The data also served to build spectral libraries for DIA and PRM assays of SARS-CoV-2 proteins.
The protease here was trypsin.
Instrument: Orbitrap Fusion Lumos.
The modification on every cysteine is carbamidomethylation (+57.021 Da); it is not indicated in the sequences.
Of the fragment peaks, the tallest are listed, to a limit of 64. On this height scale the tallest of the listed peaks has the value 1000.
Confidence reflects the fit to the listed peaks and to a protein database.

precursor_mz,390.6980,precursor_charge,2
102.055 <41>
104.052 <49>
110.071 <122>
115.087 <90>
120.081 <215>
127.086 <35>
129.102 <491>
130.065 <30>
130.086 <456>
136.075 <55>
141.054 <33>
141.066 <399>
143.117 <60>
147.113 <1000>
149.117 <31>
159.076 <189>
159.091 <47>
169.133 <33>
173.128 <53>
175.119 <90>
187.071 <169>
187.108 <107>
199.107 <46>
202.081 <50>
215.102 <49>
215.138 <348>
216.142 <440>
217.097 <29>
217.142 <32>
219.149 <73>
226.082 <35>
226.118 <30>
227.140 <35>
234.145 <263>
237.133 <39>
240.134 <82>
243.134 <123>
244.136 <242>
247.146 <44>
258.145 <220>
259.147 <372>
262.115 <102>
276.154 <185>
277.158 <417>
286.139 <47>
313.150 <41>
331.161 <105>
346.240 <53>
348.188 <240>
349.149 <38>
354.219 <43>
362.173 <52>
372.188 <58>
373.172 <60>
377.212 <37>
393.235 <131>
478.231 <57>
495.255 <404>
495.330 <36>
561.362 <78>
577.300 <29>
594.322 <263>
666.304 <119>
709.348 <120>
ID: ADVFNSK
Confidence in the match: 99%
Formula: C34H53N9O12 | Theoretical neutral mass: 779.3814 Da | Cleavages seen: 6 of 6 | Precursor neutral mass: 779.381 Da | Order not fixed by the main ion series: none
Fragment ions: 120.081 = Imm-F | 129.102 = y1-H2O | 130.086 = y1-NH3 | 147.113 = y1 | 159.076 = a2 | 187.071 = b2 | 187.108 = DV-CO internal | 202.081 = NS internal | 215.102 = DV internal | 219.149 = VF-CO internal | 234.145 = y2 | 247.146 = VF internal | 258.145 = a3 | 286.139 = b3 | 331.161 = y3-NH3 | 348.188 = y3 | 349.149 = FNS internal | 362.173 = DVF internal | 478.231 = y4-NH3 | 495.255 = y4 | 577.300 = y5-NH3 | 594.322 = y5 | 709.348 = y6